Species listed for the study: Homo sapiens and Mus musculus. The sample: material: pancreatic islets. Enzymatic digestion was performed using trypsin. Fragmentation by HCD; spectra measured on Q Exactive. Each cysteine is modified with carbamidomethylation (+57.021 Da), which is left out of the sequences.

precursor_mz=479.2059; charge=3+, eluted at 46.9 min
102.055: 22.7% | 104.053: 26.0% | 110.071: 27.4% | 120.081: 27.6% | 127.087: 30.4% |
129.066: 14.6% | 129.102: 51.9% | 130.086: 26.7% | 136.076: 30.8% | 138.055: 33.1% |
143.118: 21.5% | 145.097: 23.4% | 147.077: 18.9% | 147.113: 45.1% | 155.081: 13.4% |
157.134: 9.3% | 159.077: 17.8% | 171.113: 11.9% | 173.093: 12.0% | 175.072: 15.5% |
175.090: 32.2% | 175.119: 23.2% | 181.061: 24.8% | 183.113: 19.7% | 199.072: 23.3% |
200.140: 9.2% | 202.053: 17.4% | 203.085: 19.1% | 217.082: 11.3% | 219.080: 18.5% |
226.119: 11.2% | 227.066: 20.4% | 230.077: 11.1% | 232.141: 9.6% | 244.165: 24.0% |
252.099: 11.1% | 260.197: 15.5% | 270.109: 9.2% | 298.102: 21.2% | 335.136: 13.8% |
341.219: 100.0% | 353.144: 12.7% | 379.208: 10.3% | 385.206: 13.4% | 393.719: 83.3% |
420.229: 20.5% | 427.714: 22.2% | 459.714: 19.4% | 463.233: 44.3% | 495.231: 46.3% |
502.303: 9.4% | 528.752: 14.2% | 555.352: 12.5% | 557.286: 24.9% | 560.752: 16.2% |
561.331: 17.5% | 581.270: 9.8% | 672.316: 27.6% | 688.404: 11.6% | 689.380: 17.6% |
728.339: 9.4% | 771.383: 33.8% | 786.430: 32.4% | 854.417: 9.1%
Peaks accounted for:
147.11,y(1) +K
260.20,y(2) +L
420.23,y(3) +C
557.29,y(4) +H
672.32,y(5) +D
771.38,y(6) +V
459.71,y(7)^2 +M(ox)
495.23,y(8)^2 +A
560.75,y(9)^2 +M
129.10,y(1)-H2O
130.09,y(1)-NH3
854.42,y(7)-CH4SO
427.71,y(7)-CH4SO^2
463.23,y(8)-CH4SO^2
528.75,y(9)-CH4SO^2
227.07,b(2)-H2O
298.10,b(3)-H2O
102.06,a(1)
217.08,a(2)
104.05,imm M
110.07,imm H
Sequence: EDAMAM(ox)VDHCLK
Reliability: 0.99
PTMs: oxidation on M6; Chemical formula: C57H94N16O21S3; Calculated monoisotopic mass: 1434.5942 Da; Backbone bonds with an ion: 9 of 11; Observed mass: 1434.596 Da; Order not fixed by the main ion series: E1-A3